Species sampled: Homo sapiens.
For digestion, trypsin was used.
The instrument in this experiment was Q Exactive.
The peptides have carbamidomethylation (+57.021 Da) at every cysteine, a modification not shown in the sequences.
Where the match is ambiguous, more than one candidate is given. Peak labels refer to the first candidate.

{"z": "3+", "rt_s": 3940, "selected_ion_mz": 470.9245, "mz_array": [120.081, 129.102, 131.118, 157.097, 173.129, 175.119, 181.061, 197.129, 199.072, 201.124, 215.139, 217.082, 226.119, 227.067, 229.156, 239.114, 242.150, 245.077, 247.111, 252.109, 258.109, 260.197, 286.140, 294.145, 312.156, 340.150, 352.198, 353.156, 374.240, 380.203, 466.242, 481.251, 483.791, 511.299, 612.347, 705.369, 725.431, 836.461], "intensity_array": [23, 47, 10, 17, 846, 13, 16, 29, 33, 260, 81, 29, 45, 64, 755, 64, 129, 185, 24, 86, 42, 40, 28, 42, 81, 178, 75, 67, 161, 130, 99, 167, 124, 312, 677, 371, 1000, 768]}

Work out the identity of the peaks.
| m/z | ion |
|---|---|
| 260.197 | y2 +KI |
| 374.240 | y3 +N |
| 511.299 | y4 +H |
| 612.347 | y5 +T |
| 725.431 | y6 +L |
| 483.791 | y8++ +LQ |
| 201.124 | b2 +SL |
| 836.461 | y7-NH3 |
| 312.156 | b3-H2O |
| 173.129 | a2 |
| 197.129 | LT-H2O internal |
| 215.139 | LT internal |
| 217.082 | ED-CO internal |
| 227.067 | ED-H2O internal |
| 239.114 | TH internal |
| 242.150 | LQ internal |
| 245.077 | ED internal |
| 252.109 | HN internal |
| 352.198 | LTH internal |
| 353.156 | THN internal |
| 380.203 | HNK internal |
| 466.242 | LTHN internal |
| 481.251 | THNK internal |

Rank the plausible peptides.
SLEDLQLTHNKI - almost certain, 99%

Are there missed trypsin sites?
The chain stayed uncut after K11, which makes 1.